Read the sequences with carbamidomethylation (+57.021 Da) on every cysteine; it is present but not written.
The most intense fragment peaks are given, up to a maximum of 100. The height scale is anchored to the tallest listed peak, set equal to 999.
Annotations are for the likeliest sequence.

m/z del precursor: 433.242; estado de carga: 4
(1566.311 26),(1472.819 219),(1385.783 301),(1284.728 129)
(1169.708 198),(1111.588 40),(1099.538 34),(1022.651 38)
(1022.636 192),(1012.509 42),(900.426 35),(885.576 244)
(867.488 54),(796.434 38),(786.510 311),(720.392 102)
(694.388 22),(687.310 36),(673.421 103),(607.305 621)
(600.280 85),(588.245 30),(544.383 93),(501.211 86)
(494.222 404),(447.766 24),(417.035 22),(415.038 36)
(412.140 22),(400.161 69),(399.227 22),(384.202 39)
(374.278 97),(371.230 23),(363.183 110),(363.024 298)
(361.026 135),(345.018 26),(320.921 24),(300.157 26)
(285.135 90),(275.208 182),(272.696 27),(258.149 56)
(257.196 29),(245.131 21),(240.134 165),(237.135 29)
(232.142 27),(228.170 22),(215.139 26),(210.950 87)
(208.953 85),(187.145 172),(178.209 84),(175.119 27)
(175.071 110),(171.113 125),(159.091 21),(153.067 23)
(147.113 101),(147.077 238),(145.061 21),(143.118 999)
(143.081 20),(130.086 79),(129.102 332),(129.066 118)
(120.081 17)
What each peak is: 120.081 (Imm-F), 129.102 (y1-H2O), 130.086 (y1-NH3), 143.118 (a2), 147.077 (internal SS-CO), 147.113 (y1), 171.113 (b2), 175.071 (internal SS), 228.170 (internal VK), 237.135 (internal HV), 240.134 (b3-H2O), 257.196 (y2-H2O), 258.149 (b3), 272.696 (y5 2+), 275.208 (y2), 285.135 (internal FH), 300.157 (internal LEG), 374.278 (y3), 384.202 (internal FHV), 399.227 (internal VLEG), 400.161 (internal DFH), 501.211 (internal TDFH), 544.383 (y5), 673.421 (y6), 786.510 (y7), 885.576 (y8), 1022.636 (y9), 1169.708 (y10), 1284.728 (y11), 1385.783 (y12), 1472.819 (y13)
Rank 1: GISSTDFHVLEGLVKK [99%]
Monoisotopic mass: 1728.9410 Da
Matched intensity: 61%
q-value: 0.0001
Neutral mass: 1728.939 Da
Order not shown by the fragments: G1-I2, G12-L13

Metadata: The study's record names Spodoptera frugiperda and Trichoplusia ni. Experimental condition: strain: High Five; material: cells; extract: tryptic peptides, high pH reversed-phase prefractionated; method: MaxQuant Andromeda peak list, HCD FTMS. For digestion, trypsin was used. Where isotope peaks gave a fragment's charge, it was converted to its singly charged m/z.